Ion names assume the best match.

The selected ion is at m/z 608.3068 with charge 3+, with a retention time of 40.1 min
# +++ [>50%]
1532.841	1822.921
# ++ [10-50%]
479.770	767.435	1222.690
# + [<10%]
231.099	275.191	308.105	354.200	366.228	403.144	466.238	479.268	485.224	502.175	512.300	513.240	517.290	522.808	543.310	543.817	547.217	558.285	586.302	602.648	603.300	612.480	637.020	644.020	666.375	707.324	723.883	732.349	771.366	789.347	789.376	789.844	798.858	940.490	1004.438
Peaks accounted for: 479.268 -> y8^2, 543.310 -> y9^2 +K, 1222.690 -> y10 +H, 1532.841 -> y13 +PNV, 502.175 -> b4, 940.490 -> y8-17, 1822.921 -> parent, 479.770 -> y8^2 13C
Top hit: C[Pyro-carbamidomethyl]FPNVHKPRPFGEVR, 40%
Neutral mass: 1821.899 Da

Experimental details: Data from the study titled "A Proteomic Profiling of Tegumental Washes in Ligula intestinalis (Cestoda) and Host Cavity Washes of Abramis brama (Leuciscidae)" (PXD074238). Experimental condition: extract: PBS wash with protease inhibitors. Proteolysis: trypsin. Recorded on timsTOF Pro.